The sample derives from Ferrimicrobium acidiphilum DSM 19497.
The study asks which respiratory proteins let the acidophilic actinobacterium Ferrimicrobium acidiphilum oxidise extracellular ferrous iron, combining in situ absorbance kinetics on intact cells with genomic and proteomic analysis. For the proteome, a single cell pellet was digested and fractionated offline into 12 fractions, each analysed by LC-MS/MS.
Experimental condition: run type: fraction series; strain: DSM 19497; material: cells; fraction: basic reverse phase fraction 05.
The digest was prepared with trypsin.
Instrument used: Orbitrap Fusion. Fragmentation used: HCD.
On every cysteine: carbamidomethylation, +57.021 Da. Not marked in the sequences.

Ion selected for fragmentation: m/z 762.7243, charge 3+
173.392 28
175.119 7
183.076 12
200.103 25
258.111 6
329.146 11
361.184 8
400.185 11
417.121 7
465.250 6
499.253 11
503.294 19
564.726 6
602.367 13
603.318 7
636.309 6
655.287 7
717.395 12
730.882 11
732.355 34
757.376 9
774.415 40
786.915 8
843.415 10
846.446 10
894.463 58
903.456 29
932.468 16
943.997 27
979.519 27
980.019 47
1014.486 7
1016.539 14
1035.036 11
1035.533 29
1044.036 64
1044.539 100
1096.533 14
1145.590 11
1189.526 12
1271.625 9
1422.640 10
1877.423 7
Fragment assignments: 175.119 is y1+ +R | 503.294 is y5+ | 602.367 is y6+ +V | 717.395 is y7+ +D | 774.415 is y8+ +G | 903.456 is y9+ +E | 1016.539 is y10+ +L | 1145.590 is y11+ +Q[Deamidated] | 786.915 is y15++ | 894.463 is y17++ +SQ | 943.997 is y18++ +V | 979.519 is y19++ +A | 1044.036 is y20++ +E | 200.103 is b2+ +AQ | 329.146 is b3+ +E | 400.185 is b4+ +A | 499.253 is b5+ +V | 757.376 is y8-NH3+ | 1035.036 is y20-H2O++ | 1035.533 is y20-NH3++ | 183.076 is b2-NH3+ | 258.111 is internal QE | 980.019 is y19++ iso1 | 1044.539 is y20++ iso1
Rank 1: AQEAVSQLADKQ[Deamidated]LEGDVATGVR
Chance of being right: 95%
Mods: deamidation on Q12
Chemical formula: C95H160N28O37
Theoretical neutral mass: 2285.1499 Da
Precursor mass error: +0.5 ppm
Explained intensity: 74%
Cleavages seen: 13 of 21
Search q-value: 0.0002
Protein: Chaperonin GroEL (groL2, A0A0D8FWT3)
Protein's organism: Ferrimicrobium acidiphilum
Neutral mass: 2285.151 Da
Order not fixed by the main ion series: A1-Q2, S6-Q7, L8-K11, A18-V21